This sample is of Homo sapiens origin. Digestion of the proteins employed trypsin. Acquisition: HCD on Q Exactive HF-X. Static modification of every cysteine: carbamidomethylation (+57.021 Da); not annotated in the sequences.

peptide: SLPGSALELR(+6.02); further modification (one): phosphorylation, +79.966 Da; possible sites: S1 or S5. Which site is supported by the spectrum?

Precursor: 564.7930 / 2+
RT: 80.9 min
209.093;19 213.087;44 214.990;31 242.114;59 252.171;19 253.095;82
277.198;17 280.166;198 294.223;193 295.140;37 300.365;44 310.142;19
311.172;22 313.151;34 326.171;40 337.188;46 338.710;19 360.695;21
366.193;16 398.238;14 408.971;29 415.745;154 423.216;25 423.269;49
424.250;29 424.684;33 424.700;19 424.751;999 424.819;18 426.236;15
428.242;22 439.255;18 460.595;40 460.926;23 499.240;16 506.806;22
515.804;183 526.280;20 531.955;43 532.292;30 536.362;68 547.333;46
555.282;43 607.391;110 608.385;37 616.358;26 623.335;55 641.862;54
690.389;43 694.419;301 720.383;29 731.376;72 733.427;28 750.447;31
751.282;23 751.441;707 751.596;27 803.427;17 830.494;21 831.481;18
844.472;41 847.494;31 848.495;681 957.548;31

S1 accounts for y8^2 at 424.751, y7 at 751.441 and y8 at 848.495, which S5 cannot do. The position is S1, as in S(+79.97)LPGSALELR(+6.02).

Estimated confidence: 99%
Assigned peaks: 242.114 [int(PGS)] | 253.095 [a2] | 277.198 [y2-NH3] | 280.166 [b3-H3PO4] | 294.223 [y2] | 313.151 [int(PGSA)] | 337.188 [b4-H3PO4] | 338.710 [y6-H2O^2] | 415.745 [y8-H2O^2] | 423.269 [y3] | 424.751 [y8^2] | 426.236 [int(PGSAL)] | 515.804 [precursor-H3PO4^2] | 555.282 [int(PGSALE)] | 607.391 [y5] | 694.419 [y6] | 733.427 [y7-H2O] | 751.441 [y7] | 848.495 [y8]